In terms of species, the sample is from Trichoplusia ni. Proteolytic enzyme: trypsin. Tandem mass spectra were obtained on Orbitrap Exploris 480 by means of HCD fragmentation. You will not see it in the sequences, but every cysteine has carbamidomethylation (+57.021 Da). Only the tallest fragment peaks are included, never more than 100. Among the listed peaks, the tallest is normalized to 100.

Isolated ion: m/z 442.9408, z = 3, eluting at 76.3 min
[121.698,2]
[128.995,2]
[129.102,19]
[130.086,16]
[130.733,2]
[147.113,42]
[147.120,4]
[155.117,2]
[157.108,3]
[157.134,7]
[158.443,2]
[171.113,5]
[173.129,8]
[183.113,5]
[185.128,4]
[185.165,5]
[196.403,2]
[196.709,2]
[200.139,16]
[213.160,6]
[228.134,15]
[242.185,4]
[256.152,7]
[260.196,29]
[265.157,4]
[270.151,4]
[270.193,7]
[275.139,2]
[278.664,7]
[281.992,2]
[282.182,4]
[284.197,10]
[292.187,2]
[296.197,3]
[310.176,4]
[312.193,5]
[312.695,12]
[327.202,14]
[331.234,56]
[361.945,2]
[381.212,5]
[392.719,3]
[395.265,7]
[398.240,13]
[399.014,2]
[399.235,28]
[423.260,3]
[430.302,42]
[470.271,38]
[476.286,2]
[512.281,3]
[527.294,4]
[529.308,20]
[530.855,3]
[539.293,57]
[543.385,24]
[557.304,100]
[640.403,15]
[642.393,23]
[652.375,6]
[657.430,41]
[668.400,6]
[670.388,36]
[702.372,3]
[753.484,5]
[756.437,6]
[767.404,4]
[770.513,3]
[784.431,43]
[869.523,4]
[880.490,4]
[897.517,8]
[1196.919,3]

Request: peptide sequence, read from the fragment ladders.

Neutral mass 1325.801 Da (precursor m/z 442.9408, 3+).

Reading from the C-terminal end, the y series starts at water plus a proton (19.018):
y1 147.113: +128.095 = K
y2 260.196: +113.083 = L/I
y3 331.234: +71.038 = A
y4 430.302: +99.068 = V
y5 543.385: +113.083 = L/I
y6 657.430: +114.045 = N
y7 770.513: +113.083 = L/I
From the last y ion up to MH+: 556.29 = a gap (residues unknown)

The b series is read from the N-terminus and starts from a proton (1.007):
b2 270.193: +269.186 = tentatively L/I + R, order unknown
b3 399.235: +129.042 = E
b4 470.271: +71.036 = A
b5 557.304: +87.033 = S
b6 670.388: +113.084 = L/I
b7 784.431: +114.043 = N
b8 897.517: +113.086 = L/I

The steps fix {269.186}EASLNLVALK, where a mass stands for residues that they leave open. L is written for L/I.

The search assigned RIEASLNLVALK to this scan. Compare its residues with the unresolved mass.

269.186 = RI (calculated 269.185)
Calculated mass 1325.803 Da; observed 1325.801 Da.

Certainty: 99%
Assigned peaks: 147.113 -> y1 | 260.196 -> y2 | 331.234 -> y3 | 430.302 -> y4 | 543.385 -> y5 | 657.430 -> y6 | 770.513 -> y7 | 270.193 -> b2 | 399.235 -> b3 | 470.271 -> b4 | 557.304 -> b5 | 670.388 -> b6 | 784.431 -> b7 | 392.719 -> b7^2 | 897.517 -> b8 | 129.102 -> y1-H2O | 130.086 -> y1-NH3 | 242.185 -> y2-H2O | 640.403 -> y6-NH3 | 753.484 -> y7-NH3 | 539.293 -> b5-H2O | 270.151 -> b5-H2O^2 | 652.375 -> b6-H2O | 767.404 -> b7-NH3 | 880.490 -> b8-NH3 | 529.308 -> a5 | 642.393 -> a6 | 756.437 -> a7 | 869.523 -> a8 | 157.134 -> internal AL-CO | 171.113 -> internal VA | 185.128 -> internal AL | 185.165 -> internal LV-CO | 200.139 -> internal LN-CO | 213.160 -> internal LV | 228.134 -> internal LN | 284.197 -> internal LVA | 327.202 -> internal NLV | 398.240 -> internal NLVA